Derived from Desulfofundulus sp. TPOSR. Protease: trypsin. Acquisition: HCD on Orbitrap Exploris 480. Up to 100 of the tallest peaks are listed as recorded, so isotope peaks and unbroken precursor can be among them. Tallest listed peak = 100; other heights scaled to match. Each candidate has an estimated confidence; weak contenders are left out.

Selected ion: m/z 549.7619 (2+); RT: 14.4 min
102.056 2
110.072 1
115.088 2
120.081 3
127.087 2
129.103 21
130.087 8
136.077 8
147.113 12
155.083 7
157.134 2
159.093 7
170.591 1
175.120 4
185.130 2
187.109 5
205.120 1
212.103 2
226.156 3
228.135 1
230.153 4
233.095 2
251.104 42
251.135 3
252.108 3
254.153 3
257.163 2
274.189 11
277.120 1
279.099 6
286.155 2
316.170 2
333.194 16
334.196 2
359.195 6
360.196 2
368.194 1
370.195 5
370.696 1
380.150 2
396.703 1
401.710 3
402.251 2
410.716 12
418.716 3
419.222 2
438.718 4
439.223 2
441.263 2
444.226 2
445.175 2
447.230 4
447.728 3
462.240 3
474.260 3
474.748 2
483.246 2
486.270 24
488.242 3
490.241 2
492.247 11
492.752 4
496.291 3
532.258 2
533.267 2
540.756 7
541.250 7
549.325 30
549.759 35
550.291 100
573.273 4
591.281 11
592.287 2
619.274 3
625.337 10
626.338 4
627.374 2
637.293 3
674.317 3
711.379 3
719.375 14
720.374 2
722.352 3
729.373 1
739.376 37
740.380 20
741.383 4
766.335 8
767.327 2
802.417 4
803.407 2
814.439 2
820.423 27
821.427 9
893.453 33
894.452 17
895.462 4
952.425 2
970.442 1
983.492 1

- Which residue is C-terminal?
  Lysine, written K.

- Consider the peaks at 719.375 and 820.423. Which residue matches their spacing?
  The gap comes to 101.048. The residue that fits is threonine (T), residue mass 101.048.

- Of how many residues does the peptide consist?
  8 amino acid residues.

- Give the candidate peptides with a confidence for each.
  1) DYTKEEWK	secure

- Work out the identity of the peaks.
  {"102.06": "E immonium", "129.10": "y1-H2O", "130.09": "y1-NH3", "136.08": "Y immonium", "147.11": "y1", "159.09": "W immonium", "230.15": "internal TK", "251.10": "a2", "252.11": "a2 isotope", "279.10": "b2", "316.17": "y2-NH3", "333.19": "y2", "334.20": "y2 isotope", "359.20": "internal TKE", "360.20": "internal TKE isotope", "380.15": "b3", "401.71": "y6-H2O++", "410.72": "y6++", "444.23": "y3-H2O", "445.18": "internal EEW", "462.24": "y3", "483.25": "y7-H2O++", "492.25": "y7++", "492.75": "y7++ isotope", "540.76": "p-H2O++", "541.25": "p-NH3++", "549.76": "p++", "573.27": "y4-H2O", "591.28": "y4", "592.29": "y4 isotope", "619.27": "b5-H2O", "637.29": "b5", "719.38": "y5", "720.37": "y5 isotope", "766.34": "b6", "802.42": "y6-H2O", "803.41": "y6-NH3", "820.42": "y6", "821.43": "y6 isotope", "983.49": "y7"}

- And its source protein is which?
  Aspartate-semialdehyde dehydrogenase (asd, A0A6N7IQU2, Desulfofundulus thermobenzoicus), residues 203 to 210 (not unique: other genes encoding it, 1).

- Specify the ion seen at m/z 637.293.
  What appears at m/z 637.293 is b5, namely the first 5 residues (DYTKE), charge 1+.